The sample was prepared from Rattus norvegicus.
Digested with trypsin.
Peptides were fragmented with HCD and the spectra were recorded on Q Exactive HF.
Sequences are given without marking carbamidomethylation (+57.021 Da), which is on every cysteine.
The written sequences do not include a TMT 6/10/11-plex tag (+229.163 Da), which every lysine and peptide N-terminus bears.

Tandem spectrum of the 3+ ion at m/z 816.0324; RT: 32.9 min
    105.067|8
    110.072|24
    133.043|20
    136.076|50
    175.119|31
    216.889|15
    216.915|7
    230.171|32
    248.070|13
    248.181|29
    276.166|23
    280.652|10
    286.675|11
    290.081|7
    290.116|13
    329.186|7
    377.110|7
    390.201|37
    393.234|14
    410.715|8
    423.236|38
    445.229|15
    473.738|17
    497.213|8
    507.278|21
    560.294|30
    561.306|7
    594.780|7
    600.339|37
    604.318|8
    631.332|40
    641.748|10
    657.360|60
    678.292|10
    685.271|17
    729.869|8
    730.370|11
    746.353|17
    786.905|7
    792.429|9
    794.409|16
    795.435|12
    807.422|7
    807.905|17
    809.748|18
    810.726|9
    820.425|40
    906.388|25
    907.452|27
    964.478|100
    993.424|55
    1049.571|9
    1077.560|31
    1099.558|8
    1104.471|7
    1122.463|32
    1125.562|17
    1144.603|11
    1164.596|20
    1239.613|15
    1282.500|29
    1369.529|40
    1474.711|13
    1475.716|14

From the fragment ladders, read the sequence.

Taking the precursor at m/z 816.0324 with its charge of 3+, we get a neutral mass of 2445.075 Da.

y series read C-terminus first; origin at water plus a proton (19.018):
y1 175.119: +156.101 = R
y2 276.166: +101.047 = T
y3 423.236: +147.070 = F
y4 560.294: +137.058 = H
y5 631.332: +71.038 = A
y6 746.353: +115.021 = D
y7 906.388: +160.035 = C(+57.02)
y8 993.424: +87.036 = S
y9 1122.463: +129.039 = E
y10 1282.500: +160.037 = C(+57.02)
y11 1369.529: +87.029 = S
Subtracting the last y ion from MH+: 1076.55 = an unread stretch

b series, read from the N-terminus, beginning at a proton (1.007):
b1 390.201: +389.194 = C(+57.02) with the terminal +229.16
b3 600.339: +210.138 = tentatively L/I + P, order unknown
b4 657.360: +57.021 = G
b5 820.425: +163.065 = Y
b6 907.452: +87.027 = S
b7 964.478: +57.026 = G
b8 1077.560: +113.082 = L/I
b9 1164.596: +87.036 = S

So far the sequence reads C<gap 210.138>GYSGLSCESCDAHFTR, with masses in place of the unread parts. L stands for leucine or isoleucine, which have the same mass.

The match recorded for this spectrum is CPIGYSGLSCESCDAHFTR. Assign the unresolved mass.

PI accounts for the 210.138 gap (calc. 210.137).
Peptide mass: 2445.071 Da (calculated).

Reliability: 99%
Peak identities: 110.072 [immonium H]; 133.043 [immonium C(cam)]; 136.076 [immonium Y]; 175.119 [y1]; 230.171 [intact tag]; 248.070 [int SC]; 276.166 [y2]; 280.652 [y4^2+]; 290.081 [int CE]; 377.110 [int SCE]; 390.201 [b1]; 423.236 [y3]; 497.213 [y8^2+]; 560.294 [y4]; 600.339 [b3]; 631.332 [y5]; 641.748 [y10^2+]; 657.360 [b4]; 685.271 [y11^2+]; 746.353 [y6]; 792.429 [a5]; 820.425 [b5]; 906.388 [y7]; 907.452 [b6]; 964.478 [b7]; 993.424 [y8]; 1049.571 [a8]; 1077.560 [b8]; 1122.463 [y9]; 1164.596 [b9]; 1282.500 [y10]; 1369.529 [y11]